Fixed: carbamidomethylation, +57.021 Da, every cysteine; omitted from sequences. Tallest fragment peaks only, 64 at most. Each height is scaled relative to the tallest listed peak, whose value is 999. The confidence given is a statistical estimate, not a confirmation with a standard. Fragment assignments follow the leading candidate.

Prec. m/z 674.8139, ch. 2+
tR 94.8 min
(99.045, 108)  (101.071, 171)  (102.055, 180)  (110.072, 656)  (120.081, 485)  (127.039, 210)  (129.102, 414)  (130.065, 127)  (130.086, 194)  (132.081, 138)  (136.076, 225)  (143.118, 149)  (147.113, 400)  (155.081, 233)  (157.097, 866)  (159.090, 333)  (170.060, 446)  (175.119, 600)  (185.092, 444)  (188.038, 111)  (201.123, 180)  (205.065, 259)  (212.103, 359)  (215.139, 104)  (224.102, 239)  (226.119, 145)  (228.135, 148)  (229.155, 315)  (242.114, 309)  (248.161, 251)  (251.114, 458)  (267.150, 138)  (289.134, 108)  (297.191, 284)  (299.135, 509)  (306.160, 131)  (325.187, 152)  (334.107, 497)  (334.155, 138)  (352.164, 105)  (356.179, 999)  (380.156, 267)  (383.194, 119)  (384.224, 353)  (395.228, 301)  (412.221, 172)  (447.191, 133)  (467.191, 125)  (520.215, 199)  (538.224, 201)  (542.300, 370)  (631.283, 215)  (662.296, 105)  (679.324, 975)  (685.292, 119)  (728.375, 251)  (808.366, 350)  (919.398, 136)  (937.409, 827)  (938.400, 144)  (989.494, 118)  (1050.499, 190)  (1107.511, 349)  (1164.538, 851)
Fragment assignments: no assignments
Best match: not identified

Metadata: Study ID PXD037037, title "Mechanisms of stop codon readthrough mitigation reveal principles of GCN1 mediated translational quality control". Species in the dataset: Caenorhabditis elegans and Homo sapiens. Digestion was done with trypsin. Instrument: Q Exactive HF; fragmentation: HCD.